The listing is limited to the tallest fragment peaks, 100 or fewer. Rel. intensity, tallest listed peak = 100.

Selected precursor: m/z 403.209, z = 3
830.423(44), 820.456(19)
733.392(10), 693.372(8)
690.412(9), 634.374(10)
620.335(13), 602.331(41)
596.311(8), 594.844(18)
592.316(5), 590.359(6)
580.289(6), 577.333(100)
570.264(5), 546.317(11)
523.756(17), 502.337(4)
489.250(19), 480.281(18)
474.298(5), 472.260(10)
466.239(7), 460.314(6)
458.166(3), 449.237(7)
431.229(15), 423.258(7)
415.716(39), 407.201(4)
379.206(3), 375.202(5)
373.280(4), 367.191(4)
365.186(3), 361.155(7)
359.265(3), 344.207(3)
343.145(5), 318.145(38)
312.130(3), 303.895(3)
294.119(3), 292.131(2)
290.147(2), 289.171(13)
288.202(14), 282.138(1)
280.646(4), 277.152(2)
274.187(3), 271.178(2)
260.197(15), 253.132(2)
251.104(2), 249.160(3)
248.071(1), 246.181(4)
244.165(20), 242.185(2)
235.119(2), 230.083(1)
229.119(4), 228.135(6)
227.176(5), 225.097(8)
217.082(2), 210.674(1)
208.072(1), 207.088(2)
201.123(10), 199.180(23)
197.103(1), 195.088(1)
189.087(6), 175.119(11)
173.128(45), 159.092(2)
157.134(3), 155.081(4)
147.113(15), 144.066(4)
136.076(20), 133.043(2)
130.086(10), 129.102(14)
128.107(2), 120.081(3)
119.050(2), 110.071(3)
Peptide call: YSHSLC[Carbamidomethyl]SLLK
Posterior probability: 99%
Close rivals: none
Elemental formula: C53H86N14O16S | Cleavages seen: 7 of 9 | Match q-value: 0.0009 | Neutral mass: 1206.605 Da
Marked peaks:
110.071 → imm H
129.102 → y_1-H2O+
130.086 → y_1-NH3+
133.043 → imm C(cam)
136.076 → imm Y
147.113 → y_1+
242.185 → y_2-H2O+
251.104 → b_2+
260.197 → y_2+
373.280 → y_3+
460.314 → y_4+
570.264 → b_5-H2O+
602.331 → y_5-H2O+
620.335 → y_5+
820.456 → y_7+

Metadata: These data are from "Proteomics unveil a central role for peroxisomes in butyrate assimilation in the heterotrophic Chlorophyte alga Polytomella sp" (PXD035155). Sample from Polytomella sp. SAG 198.80. Digestion of the proteins employed trypsin. Data acquired on Q Exactive HF.